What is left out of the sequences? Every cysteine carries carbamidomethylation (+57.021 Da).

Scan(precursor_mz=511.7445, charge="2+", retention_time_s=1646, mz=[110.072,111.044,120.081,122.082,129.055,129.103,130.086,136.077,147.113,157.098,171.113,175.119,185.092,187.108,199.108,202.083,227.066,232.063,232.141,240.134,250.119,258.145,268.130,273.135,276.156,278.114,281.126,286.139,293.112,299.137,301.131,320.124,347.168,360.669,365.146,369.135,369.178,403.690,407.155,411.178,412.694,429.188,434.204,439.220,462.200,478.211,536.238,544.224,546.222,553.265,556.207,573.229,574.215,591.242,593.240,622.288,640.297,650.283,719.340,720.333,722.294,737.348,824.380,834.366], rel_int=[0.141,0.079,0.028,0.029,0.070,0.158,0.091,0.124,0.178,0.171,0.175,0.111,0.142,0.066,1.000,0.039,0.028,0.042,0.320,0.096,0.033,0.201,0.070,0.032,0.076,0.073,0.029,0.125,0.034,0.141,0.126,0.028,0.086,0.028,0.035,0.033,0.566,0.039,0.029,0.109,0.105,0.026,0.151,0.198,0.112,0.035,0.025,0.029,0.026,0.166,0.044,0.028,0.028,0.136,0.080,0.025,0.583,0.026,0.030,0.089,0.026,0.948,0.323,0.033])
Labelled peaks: {"129.10": "y1-H2O", "130.09": "y1-NH3", "136.08": "imm Y", "147.11": "y1", "157.10": "internal SP-CO", "171.11": "a2", "185.09": "internal SP", "187.11": "internal VS", "199.11": "b2", "202.08": "internal SN", "250.12": "internal NY-CO", "258.15": "a3", "268.13": "b3-H2O", "276.16": "y2", "278.11": "internal NY", "281.13": "internal PSN-H2O", "286.14": "b3", "293.11": "internal YE", "299.14": "internal PSN", "365.15": "internal SNY", "369.18": "y6^2", "403.69": "y7-H2O^2", "407.16": "internal NYE", "412.69": "y7^2", "439.22": "y3", "462.20": "internal PSNY", "536.24": "y4-NH3", "553.27": "y4", "591.24": "internal PSNYE", "622.29": "y5-H2O", "640.30": "y5", "719.34": "y6-H2O", "737.35": "y6", "824.38": "y7"}
Putative peptide: (ac)-GVSPSNYEK
Certainty: 99%
Mods: acetylation on the N-terminus
Molecular formula: C44H67N11O17
Precursor error: +2.7 ppm
Explained intensity: 76%
Bonds covered: 7 of 8
Species: Homo sapiens
Precursor neutral mass: 1021.474 Da

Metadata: Species sampled: Homo sapiens. Cleaved with trypsin. MS2 fragmentation method: HCD.